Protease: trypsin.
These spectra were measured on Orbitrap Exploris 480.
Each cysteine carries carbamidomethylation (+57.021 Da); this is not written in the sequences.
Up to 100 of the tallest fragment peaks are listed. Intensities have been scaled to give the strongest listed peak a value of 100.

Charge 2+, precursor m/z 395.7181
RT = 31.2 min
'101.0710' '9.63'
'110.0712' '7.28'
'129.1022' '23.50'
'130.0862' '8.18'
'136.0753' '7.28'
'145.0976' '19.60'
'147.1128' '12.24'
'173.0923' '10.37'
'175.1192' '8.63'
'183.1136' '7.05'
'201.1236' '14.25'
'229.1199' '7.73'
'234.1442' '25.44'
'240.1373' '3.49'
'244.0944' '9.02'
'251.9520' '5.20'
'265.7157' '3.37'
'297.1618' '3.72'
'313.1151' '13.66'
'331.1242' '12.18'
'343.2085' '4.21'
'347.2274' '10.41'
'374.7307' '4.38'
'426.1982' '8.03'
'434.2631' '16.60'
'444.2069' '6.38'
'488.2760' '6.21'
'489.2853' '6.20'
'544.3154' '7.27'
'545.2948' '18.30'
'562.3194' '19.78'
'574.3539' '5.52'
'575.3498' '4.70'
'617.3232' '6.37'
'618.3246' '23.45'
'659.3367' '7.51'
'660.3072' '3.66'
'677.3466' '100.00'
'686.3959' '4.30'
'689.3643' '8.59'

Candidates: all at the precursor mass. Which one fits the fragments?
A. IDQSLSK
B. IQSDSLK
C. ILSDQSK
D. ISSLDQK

Answer: A
Matched b and y ions by option: 8 for A, 4 for B, 3 for C and 3 for D.

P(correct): 0.98
Fragment ions: y6 = 677.3466, y2 = 234.1442, y1-H2O = 129.1022, y5 = 562.3194, y5-NH3 = 545.2948, y4 = 434.2631, a2 = 201.1236, internal DQS-H2O = 313.1151, y1 = 147.1128, internal DQS = 331.1242, y3 = 347.2274, immonium Q = 101.0710, internal DQ = 244.0944, y1-NH3 = 130.0862, b4-H2O = 426.1982, b2 = 229.1199, y6-H2O = 659.3367, y5-H2O = 544.3154, b4 = 444.2069, y6-NH3 = 660.3072